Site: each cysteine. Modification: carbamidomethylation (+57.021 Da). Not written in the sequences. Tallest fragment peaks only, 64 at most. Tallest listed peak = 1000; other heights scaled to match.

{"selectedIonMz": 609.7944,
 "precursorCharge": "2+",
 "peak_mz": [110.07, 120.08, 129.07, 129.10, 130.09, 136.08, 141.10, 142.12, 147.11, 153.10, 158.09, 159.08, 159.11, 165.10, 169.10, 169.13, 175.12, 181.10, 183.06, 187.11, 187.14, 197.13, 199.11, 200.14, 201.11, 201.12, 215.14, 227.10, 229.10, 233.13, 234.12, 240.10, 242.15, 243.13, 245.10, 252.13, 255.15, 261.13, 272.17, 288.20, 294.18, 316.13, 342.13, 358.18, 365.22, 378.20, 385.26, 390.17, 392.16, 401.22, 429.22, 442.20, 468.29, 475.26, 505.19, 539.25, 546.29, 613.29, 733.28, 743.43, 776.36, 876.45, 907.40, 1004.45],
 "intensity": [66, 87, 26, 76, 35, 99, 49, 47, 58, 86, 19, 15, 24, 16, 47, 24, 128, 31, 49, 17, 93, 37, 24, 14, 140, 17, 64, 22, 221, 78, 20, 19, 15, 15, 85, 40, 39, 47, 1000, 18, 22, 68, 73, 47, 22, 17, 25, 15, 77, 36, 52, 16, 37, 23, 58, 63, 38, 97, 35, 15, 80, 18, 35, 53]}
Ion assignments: y1 +R at 175.12 | y2 +P at 272.17 | y5 +PED at 613.29 | y6 +Y at 776.36 | y7 +M at 907.40 | y8 +P at 1004.45 | b2 +IT at 215.14 | y1-NH3 at 158.09 | y2-NH3 at 255.15 | b2-H2O at 197.13 | b3-H2O at 294.18 | a2 at 187.14 | TP-H2O internal at 181.10 | TP internal at 199.11 | PM-CO internal at 201.11 | PE internal at 227.10 | PM internal at 229.10 | PED internal at 342.13 | YPE internal at 390.17 | PMY internal at 392.16 | YPED internal at 505.19 | PMYPED internal at 733.28 | Y immonium at 136.08
Potential peptides:
1. ITPMYPEDPR [99%]
Formula: C54H83N13O17S | Monoisotopic mass: 1217.5751 Da | Mass error: -0.7 ppm | Share of listed intensity explained: 61% | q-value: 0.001 | Observed mass: 1217.574 Da | Stretches of unproven order: I1-T2, P6-D8

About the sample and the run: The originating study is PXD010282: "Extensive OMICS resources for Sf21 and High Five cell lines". The study covers Spodoptera frugiperda and Trichoplusia ni. Conditions of this sample: strain: Sf21; material: cells; extract: tryptic peptides, high pH reversed-phase prefractionated; method: MaxQuant Andromeda peak list, HCD FTMS. Digestion protease: trypsin. These are deconvoluted peaks, so an ion of higher charge, the precursor included, can appear at its 1+ m/z.